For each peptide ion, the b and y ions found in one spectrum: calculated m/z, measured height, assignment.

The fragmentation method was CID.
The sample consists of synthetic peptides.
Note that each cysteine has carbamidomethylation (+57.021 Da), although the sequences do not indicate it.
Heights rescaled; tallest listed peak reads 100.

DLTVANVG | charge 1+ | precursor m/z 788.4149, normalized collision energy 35
713.383:100 <b7>
614.314:9 <b6>
500.271:6 <b5>
560.304:4 <y6>
673.388:4 <y7>
360.188:2 <y4>
429.234:2 <b4>
459.256:2 <y5>

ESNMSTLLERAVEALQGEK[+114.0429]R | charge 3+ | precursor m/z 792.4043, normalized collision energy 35
603.321:100 <y4>
731.379:92 <y5>
766.375:45 <b14²⁺>
957.524:32 <y16²⁺>
915.501:31 <y7>
914.008:27 <y15²⁺>
417.257:26 <y2>
1044.543:25 <y8>
844.464:23 <y6>
822.917:17 <b15²⁺>
607.828:16 <y10²⁺>
1080.066:15 <y18²⁺>
750.400:14 <y12²⁺>
863.484:13 <y14²⁺>
546.299:12 <y3>
572.309:12 <y9²⁺>
806.942:12 <y13²⁺>
886.946:12 <b16²⁺>
1023.044:11 <y17²⁺>
1101.047:10 <b19²⁺>
1214.649:10 <y10>
616.801:9 <b11²⁺>
685.879:7 <y11²⁺>
1331.662:7 <b12>
458.254:6 <y7²⁺>
666.335:6 <b12²⁺>
730.856:6 <b13²⁺>
1143.612:6 <y9>
422.735:5 <y6²⁺>
331.125:4 <b3>
522.775:4 <y8²⁺>
763.329:4 <b7>
1232.594:4 <b11>
1460.705:4 <b13>
462.165:3 <b4>
581.282:3 <b10²⁺>
876.413:3 <b8>
979.978:3 <b18²⁺>
1005.456:3 <b9>
366.193:2 <y5²⁺>
650.245:2 <b6>
1123.582:2 <y19²⁺>
1531.742:2 <b14>
1644.826:2 <b15>
1161.557:1 <b10>

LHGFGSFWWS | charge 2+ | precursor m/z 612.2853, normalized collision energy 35
559.764:100 <b9²⁺>
932.441:49 <b8>
555.743:14 <y9²⁺>
292.129:12 <y2>
746.362:10 <b7>
478.208:5 <y3>
373.685:4 <b7²⁺>
466.724:3 <b8²⁺>
599.294:3 <b6>
1118.521:3 <b9>
251.150:2 <b2>
455.240:2 <b4>
512.262:2 <b5>
625.277:2 <y4>
973.420:1 <y8>

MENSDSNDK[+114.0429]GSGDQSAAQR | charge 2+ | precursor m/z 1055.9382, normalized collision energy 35
976.444:100 <y10>
1218.582:51 <y11>
660.342:45 <y6>
832.391:39 <y8>
925.897:33 <y17²⁺>
1135.432:32 <b9>
1534.684:30 <y14>
919.423:22 <y9>
532.284:21 <y5>
1451.534:20 <b13>
893.294:19 <b8>
1333.609:16 <y12>
445.252:13 <y4>
775.369:12 <y7>
577.192:11 <b5>
868.875:11 <y16²⁺>
374.215:10 <y3>
1279.485:10 <b11>
1447.652:10 <y13>
1737.662:10 <b16>
1936.757:9 <b18>
767.846:8 <y14²⁺>
990.418:8 <y18²⁺>
1192.453:7 <b10>
1579.593:7 <b14>
1808.699:7 <b17>
825.359:6 <y15²⁺>
833.816:5 <b15²⁺>
1649.711:5 <y15>
1666.625:5 <b15>
869.334:4 <b16²⁺>
375.133:3 <b3>
462.165:3 <b4>
664.224:3 <b6>
778.267:3 <b7>
1336.507:3 <b12>
303.178:2 <y2>
724.330:2 <y13²⁺>
726.271:2 <b13²⁺>
1736.743:2 <y16>
609.795:1 <y11²⁺>
668.757:1 <b12²⁺>

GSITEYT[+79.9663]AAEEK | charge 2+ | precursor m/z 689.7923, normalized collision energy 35
891.350:100 <y7>
1121.440:77 <y9>
728.286:44 <y6>
476.235:40 <y4>
617.766:40 <y10²⁺>
405.198:38 <y3>
561.224:34 <y9²⁺>
547.272:26 <y5>
1020.392:25 <y8>
488.235:22 <b5>
651.298:19 <b6>
359.193:18 <b4>
276.155:17 <y2>
1103.429:14 <b10>
974.387:13 <b9>
258.145:10 <b3>
1232.472:10 <b11>
661.282:5 <y11²⁺>
903.350:4 <b8>
446.178:2 <y7²⁺>
510.700:2 <y8²⁺>
832.312:2 <b7>
1234.524:2 <y10>

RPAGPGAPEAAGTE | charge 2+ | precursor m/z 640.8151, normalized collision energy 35
567.289:100 <b13²⁺>
607.331:43 <b7>
975.501:33 <b11>
674.299:28 <y7>
904.464:22 <b10>
1032.522:14 <b12>
516.765:13 <b12²⁺>
833.426:13 <b9>
488.254:10 <b11²⁺>
382.220:6 <b4>
249.108:5 <y2>
377.167:5 <y4>
536.294:5 <b6>
306.130:4 <y3>
448.204:4 <y5>
452.735:4 <b10²⁺>
899.411:4 <y10>
956.432:4 <y11>
1027.469:4 <y12>
254.161:3 <b2>
325.198:3 <b3>
1133.570:2 <b13>
745.336:1 <y8>

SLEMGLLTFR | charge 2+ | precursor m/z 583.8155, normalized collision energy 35
423.235:100 <y3>
706.425:97 <y6>
966.508:84 <y8>
536.319:83 <y4>
837.465:80 <y7>
744.396:70 <b7>
631.312:45 <b6>
322.187:40 <y2>
483.758:40 <y8²⁺>
330.166:39 <b3>
845.444:32 <b8>
461.206:31 <b4>
201.123:27 <b2>
649.403:27 <y5>
518.228:20 <b5>
992.512:6 <b9>
175.119:5 <y1>
540.299:5 <y9²⁺>
353.716:2 <y6²⁺>

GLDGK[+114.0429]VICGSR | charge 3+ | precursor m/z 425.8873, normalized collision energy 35
553.275:100 <y9²⁺>
479.203:49 <y4>
399.229:26 <b7²⁺>
495.761:22 <y8²⁺>
319.172:16 <y3>
296.647:15 <y5²⁺>
171.113:11 <b2>
684.367:10 <b6>
240.105:9 <y4²⁺>
592.287:8 <y5>
346.181:7 <y6²⁺>
293.153:6 <b5²⁺>
585.299:5 <b5>
286.140:4 <b3>
342.687:4 <b6²⁺>
343.161:3 <b4>
467.250:3 <y7²⁺>
797.452:3 <b7>
691.356:2 <y6>

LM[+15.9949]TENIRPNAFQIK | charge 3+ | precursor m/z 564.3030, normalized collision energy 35
715.891:100 <y12²⁺>
543.825:12 <y9²⁺>
665.367:11 <y11²⁺>
789.409:11 <y13²⁺>
409.232:8 <y7²⁺>
600.846:7 <y10²⁺>
261.127:5 <b2>
487.283:5 <y8²⁺>
817.457:3 <y7>
437.726:2 <b7²⁺>
486.253:2 <b8²⁺>
491.217:2 <b4>
718.344:2 <b6>
772.898:2 <b13²⁺>
362.174:1 <b3>
720.404:1 <y6>

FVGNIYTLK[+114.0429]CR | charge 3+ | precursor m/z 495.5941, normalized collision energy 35
619.819:100 <y9²⁺>
247.144:9 <b2>
669.353:8 <y10²⁺>
577.287:6 <y3>
335.150:5 <y2>
396.213:4 <y5²⁺>
791.419:4 <y5>
477.745:3 <y6²⁺>
531.293:3 <b5>
690.372:3 <y4>
345.689:2 <y4²⁺>
534.287:2 <y7²⁺>
591.308:2 <y8²⁺>
954.483:2 <y6>
289.147:1 <y3²⁺>
694.356:1 <b6>

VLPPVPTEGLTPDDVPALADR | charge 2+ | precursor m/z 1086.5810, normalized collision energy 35
980.505:100 <y19²⁺>
1666.828:7 <y16>
741.425:5 <y7>
971.479:5 <y9>
1068.532:5 <y10>
642.357:4 <y6>
833.477:4 <b8>
1169.580:4 <y11>
1339.685:4 <y13>
1104.630:2 <b11>

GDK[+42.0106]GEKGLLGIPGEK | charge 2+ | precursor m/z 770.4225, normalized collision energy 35
430.230:100 <y4>
1110.615:98 <b11>
684.398:73 <y13²⁺>
883.525:22 <y9>
940.510:18 <b9>
600.335:17 <y6>
713.419:11 <y7>
827.426:11 <b8>
1011.620:11 <y10>
1197.684:7 <y12>
529.225:6 <b5>
997.531:6 <b10>
1393.732:6 <b14>
333.177:5 <y3>
343.161:5 <b3>
599.346:4 <y12²⁺>
657.320:4 <b6>
714.342:4 <b7>
543.314:3 <y5>
741.912:3 <y14²⁺>
826.503:3 <y8>
1140.662:3 <y11>
357.213:2 <y7²⁺>
697.370:2 <b14²⁺>
1207.668:2 <b12>
1264.690:2 <b13>
276.155:1 <y2>
400.183:1 <b4>